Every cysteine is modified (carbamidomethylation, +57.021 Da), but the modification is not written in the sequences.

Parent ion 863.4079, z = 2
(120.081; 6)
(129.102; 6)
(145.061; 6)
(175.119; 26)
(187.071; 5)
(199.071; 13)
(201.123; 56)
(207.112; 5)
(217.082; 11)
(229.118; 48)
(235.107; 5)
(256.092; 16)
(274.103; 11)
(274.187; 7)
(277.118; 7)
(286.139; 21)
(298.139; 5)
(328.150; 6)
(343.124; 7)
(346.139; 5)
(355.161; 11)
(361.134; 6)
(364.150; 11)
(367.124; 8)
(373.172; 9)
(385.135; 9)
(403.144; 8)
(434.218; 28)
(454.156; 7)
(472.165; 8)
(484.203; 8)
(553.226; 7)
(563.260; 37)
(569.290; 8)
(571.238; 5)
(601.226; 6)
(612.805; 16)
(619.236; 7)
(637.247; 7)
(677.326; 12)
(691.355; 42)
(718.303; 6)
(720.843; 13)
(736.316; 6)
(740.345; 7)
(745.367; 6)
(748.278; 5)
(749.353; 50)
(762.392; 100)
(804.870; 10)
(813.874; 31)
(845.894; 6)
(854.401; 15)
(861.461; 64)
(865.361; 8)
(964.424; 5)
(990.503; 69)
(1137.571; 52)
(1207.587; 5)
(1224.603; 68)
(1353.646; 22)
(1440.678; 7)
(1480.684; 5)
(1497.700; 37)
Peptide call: VEGSESFEVAKECVR
Chance of being right: 0.99
Also possible: none close
Modifications: only the fixed ones
Monoisotopic mass: 1724.8039 Da
Precursor error: -1.6 ppm
Bond coverage: 14 of 14
Protein match: Membrane-associated protease 1 (RIL182_02785, C7GEE9)
Measured neutral mass: 1724.801 Da
Residues whose order the peaks leave open: none
Assigned peaks: y1 (175.119), y2 (274.187), y3 (434.218), y4 (563.260), y5 (691.355), y6 (762.392), y7 (861.461), y8 (990.503), y9 (1137.571), y9++ (569.290), y10 (1224.603), y10++ (612.805), y11 (1353.646), y11++ (677.326), y12 (1440.678), y12++ (720.843), y13 (1497.700), y13++ (749.353), y14++ (813.874), b2 (229.118), b3 (286.139), b4 (373.172), b7 (736.316), b8 (865.361), b9 (964.424), y6-NH3 (745.367), y10-NH3 (1207.587), y13-NH3 (1480.684), y13-H2O++ (740.345), y14-H2O++ (804.870), b4-H2O (355.161), b5-H2O (484.203), b6-H2O (571.238), b7-H2O (718.303), a2 (201.123), parent-H2O++ (854.401), int GS (145.061), int EG (187.071), int SE-H2O (199.071), int SF-CO (207.112), int SE (217.082), int SF (235.107), int EGS-H2O (256.092), int EGS (274.103), int FE (277.118), int ESF-H2O (346.139), int GSES (361.134), int ESF (364.150), int EGSE (403.144), imm F (120.081)

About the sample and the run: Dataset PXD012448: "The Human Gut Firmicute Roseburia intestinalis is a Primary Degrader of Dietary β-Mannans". Organism(s): Roseburia intestinalis L1-82. Sample details: strain: L1-82; genome: PRJNA30005; medium: YCFA with 0.5% acetylated galactoglucomannan; time: mid-exponential phase. Digestion enzyme: trypsin. Spectra were recorded on Q Exactive using HCD fragmentation.